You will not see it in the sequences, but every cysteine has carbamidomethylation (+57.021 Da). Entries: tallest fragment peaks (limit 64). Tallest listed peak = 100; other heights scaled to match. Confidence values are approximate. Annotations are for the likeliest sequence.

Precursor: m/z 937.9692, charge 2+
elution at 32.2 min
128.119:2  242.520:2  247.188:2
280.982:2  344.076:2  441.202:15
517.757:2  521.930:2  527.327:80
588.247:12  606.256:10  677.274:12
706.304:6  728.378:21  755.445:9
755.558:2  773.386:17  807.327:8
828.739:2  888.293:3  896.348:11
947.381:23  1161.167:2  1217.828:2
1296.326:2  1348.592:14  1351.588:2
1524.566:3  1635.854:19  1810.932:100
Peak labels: y5 at 527.33, y7 +LD at 755.45, y14^2+ at 773.39, b5 at 606.26, b6 +A at 677.27, b12 at 1348.59, b4-18 at 441.20
Potential peptides: {"DLTEM(ox)AEEGKLDPVVGR": "90%"}
Mods: oxidation on M5
Formula: C78H131N21O30S
Calculated monoisotopic mass: 1873.9091 Da
Share of listed intensity explained: 40%
Bonds covered: 5 of 16
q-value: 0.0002
Observed mass: 1873.924 Da
Stretches of unproven order: D1-T3, E4-M5, E7-K10, L11-D12, P13-R17

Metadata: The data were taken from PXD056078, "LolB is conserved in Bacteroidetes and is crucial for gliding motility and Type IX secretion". Organism of origin: Flavobacterium johnsoniae. Proteins were digested with trypsin. Run on timsTOF Pro.